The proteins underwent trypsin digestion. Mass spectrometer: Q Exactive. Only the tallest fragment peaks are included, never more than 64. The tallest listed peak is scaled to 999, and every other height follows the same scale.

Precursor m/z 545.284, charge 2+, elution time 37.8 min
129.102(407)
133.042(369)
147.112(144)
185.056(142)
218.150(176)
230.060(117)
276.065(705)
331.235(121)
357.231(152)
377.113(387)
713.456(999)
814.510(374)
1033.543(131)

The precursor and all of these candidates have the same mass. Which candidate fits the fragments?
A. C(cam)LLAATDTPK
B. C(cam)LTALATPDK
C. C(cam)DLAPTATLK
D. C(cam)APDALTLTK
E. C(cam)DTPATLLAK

Answer: E
Compare the matched b and y ions: 1 for A, 1 for B, 3 for C, 1 for D and 8 for E.

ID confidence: 99%
Ions assigned: 129.102 y1-18; 133.042 a1; 147.112 y1; 218.150 y2; 276.065 b2; 331.235 y3; 357.231 y7^2; 377.113 b3; 713.456 y7; 814.510 y8